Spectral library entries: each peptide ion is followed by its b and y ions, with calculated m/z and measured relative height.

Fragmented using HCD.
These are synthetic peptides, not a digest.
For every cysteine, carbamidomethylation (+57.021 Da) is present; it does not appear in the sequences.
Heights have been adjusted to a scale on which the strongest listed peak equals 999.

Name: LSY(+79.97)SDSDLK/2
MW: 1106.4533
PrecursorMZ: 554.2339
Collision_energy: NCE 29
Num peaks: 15
147.113 260 y1
201.123 200 b2
260.197 470 y2
375.224 20 y3
444.153 100 b3
462.256 120 y4
497.692 400 y8^2
531.185 20 b4
577.283 60 y5
646.212 50 b5
664.315 230 y6
848.271 180 b7
907.344 490 y7
961.355 10 b8
994.377 999 y8

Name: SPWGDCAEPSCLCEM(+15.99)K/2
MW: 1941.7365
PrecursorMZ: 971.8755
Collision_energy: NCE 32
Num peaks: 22
147.113 88 y1
185.092 351 b2
294.148 230 y2
371.171 318 b3
423.191 66 y3
428.193 132 b4
543.220 241 b5
583.221 220 y4
696.305 110 y5
703.250 88 b6
774.288 121 b7
856.336 110 y6
903.330 362 b8
928.360 121 y15^2
943.368 77 y7
1040.421 999 y8
1169.464 176 y9
1240.501 121 y10
1400.531 110 y11
1515.558 99 y12
1572.580 230 y13
1758.659 77 y14

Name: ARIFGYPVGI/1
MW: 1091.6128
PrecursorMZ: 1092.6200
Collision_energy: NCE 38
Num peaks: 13
132.102 29 y1
189.123 59 y2
228.146 646 b2
288.192 176 y3
341.230 118 b3
385.245 999 y4
488.298 118 b4
545.319 323 b5
548.308 118 y5
708.383 294 b6
805.436 59 b7
904.504 59 b8
961.525 59 b9

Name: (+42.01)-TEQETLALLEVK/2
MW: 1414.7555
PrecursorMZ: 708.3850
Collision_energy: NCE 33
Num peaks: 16
147.113 460 y1
246.181 659 y2
273.108 120 b2
375.224 579 y3
401.167 280 b3
488.308 779 y4
530.209 270 b4
601.392 619 y5
631.257 200 b5
672.429 999 y6
744.341 100 b6
785.513 569 y7
815.378 220 b7
886.561 949 y8
1015.603 649 y9
1143.662 160 y10

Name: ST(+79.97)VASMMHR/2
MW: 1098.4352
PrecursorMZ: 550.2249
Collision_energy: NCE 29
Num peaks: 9
175.119 260 y1
312.178 100 y2
366.668 40 y6^2
416.202 70 y7^2
443.218 110 y3
574.259 160 y4
661.291 529 y5
732.328 999 y6
831.396 150 y7

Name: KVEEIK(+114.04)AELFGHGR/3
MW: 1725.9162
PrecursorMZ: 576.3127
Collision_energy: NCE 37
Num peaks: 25
175.119 210 y1
185.103 80 y3^2
213.614 80 y4^2
228.171 60 b2
232.140 180 y2
287.148 90 y5^2
343.690 20 y6^2
357.213 60 b3
369.199 150 y3
408.212 30 y7^2
421.243 20 b6^2
426.221 809 y4
486.256 100 b4
564.799 60 y9^2
573.289 999 y5
599.340 230 b5
621.341 30 y10^2
686.373 559 y6
815.416 400 y7
841.478 40 b6
886.453 529 y8
912.515 30 b7
1041.557 50 b8
1128.591 90 y9
1370.718 20 y11

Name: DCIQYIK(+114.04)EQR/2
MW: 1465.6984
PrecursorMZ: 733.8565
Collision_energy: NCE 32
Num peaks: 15
175.119 80 y1
276.065 909 b2
303.178 160 y2
389.149 180 b3
394.225 20 y5^2
432.220 200 y3
517.208 100 b4
596.328 10 y8^2
674.358 500 y4
680.271 90 b5
787.442 490 y5
793.355 10 b6
950.505 999 y6
1078.564 869 y7
1191.648 270 y8

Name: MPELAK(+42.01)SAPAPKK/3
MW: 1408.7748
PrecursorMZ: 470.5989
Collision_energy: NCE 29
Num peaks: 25
147.113 80 y1
229.101 20 b2
270.679 250 y5^2
275.208 30 y2
306.197 40 y6^2
356.689 100 b6^2
358.143 70 b3
372.261 559 y3
400.205 80 b7^2
434.766 20 y8^2
443.298 90 y4
470.285 140 y9^2
471.227 60 b4
526.827 60 y10^2
540.350 999 y5
542.264 120 b5
591.348 60 y11^2
611.388 90 y6
639.874 350 y12^2
698.420 200 y7
712.370 90 b6
799.402 110 b7
868.525 40 y8
939.562 60 y9
1052.646 50 y10

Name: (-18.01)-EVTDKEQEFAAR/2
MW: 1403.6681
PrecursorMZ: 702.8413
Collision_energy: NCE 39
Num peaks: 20
175.119 829 y1
211.108 200 b2
246.156 270 y2
312.155 280 b3
317.193 390 y3
427.182 50 b4
464.262 759 y4
489.754 200 y8^2
547.267 60 y9^2
555.277 20 b5
593.304 490 y5
597.791 40 y10^2
684.320 160 b6
721.363 889 y6
812.378 30 b7
850.405 999 y7
941.421 20 b8
978.500 250 y8
1093.527 160 y9
1194.575 60 y10

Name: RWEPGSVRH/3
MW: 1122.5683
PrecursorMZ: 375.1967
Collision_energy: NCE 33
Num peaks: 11
156.077 999 y1
249.643 70 y4^2
312.178 100 y2
326.680 70 y6^2
343.188 300 b2
411.246 180 y3
472.230 829 b3
498.278 330 y4
555.300 649 y5
626.305 110 b5
652.353 190 y6